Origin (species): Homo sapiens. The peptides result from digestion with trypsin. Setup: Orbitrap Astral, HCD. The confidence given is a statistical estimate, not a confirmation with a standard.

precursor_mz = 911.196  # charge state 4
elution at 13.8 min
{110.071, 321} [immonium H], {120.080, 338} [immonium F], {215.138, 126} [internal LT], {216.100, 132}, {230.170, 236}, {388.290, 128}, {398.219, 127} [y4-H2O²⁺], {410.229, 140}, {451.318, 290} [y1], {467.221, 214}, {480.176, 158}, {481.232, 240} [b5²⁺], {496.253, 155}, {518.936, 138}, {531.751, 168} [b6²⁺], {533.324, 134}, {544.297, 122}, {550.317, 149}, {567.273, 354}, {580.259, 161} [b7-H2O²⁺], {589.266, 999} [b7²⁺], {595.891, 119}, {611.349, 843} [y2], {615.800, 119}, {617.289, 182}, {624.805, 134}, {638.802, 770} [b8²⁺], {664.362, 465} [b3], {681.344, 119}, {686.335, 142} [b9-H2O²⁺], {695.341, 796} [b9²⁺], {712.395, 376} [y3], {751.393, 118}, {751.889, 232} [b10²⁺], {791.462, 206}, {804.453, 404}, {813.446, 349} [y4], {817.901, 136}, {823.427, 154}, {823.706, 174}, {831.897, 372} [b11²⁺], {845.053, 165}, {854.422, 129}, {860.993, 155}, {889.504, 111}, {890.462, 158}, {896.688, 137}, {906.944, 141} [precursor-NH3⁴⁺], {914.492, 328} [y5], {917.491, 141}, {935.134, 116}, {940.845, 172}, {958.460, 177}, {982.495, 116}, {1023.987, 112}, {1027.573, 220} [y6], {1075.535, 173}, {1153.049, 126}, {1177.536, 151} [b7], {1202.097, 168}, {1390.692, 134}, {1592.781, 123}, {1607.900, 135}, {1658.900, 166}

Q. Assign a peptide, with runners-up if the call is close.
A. (tmtpro)-MIDC(cam)HTDVILC(cam)MSFNTDGSLLTTTC(cam)K(tmtpro) (very high)

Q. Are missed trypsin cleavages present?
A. No, none.